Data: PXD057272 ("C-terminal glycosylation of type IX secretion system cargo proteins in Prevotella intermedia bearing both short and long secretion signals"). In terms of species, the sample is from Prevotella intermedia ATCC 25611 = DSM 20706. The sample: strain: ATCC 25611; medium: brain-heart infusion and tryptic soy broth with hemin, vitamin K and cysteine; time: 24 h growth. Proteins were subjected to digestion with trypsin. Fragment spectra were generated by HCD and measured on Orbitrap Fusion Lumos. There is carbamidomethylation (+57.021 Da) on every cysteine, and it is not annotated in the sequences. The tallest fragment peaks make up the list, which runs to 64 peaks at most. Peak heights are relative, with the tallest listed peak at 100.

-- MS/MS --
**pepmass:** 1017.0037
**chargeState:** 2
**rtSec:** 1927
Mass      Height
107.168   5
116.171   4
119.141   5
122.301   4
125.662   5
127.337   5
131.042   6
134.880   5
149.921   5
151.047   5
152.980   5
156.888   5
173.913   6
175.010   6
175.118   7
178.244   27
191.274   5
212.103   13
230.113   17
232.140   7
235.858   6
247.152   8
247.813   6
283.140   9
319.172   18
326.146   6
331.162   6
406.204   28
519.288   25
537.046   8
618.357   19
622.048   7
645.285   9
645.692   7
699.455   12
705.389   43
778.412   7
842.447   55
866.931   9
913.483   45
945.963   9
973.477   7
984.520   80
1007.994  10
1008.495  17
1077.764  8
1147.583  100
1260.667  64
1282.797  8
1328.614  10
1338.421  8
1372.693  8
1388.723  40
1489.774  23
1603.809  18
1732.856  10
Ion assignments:
- 175.118: y(1)
- 212.103: b(3)-H2O
- 230.113: b(3)
- 232.140: y(2)
- 283.140: b(4)-H2O
- 319.172: y(3)
- 406.204: y(4)
- 519.288: y(5)
- 618.357: y(6)
- 645.285: b(7)
- 705.389: y(7)
- 842.447: y(8)
- 866.931: y(16) 2+
- 913.483: y(9)
- 945.963: y(18) 2+
- 984.520: y(10)
- 1007.994: precursor-H2O 2+
- 1008.495: precursor-NH3 2+
- 1147.583: y(11)
- 1260.667: y(12)
- 1328.614: b(13)
- 1388.723: y(13)
- 1489.774: y(14)
- 1603.809: y(15)
- 1732.856: y(16)
Top candidate: AASAENTQLYAAHSVLSSGR (99%)
Theoretical neutral mass: 2031.9974 Da
Cleavages seen: 18 of 19
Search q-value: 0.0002
Observed mass: 2031.993 Da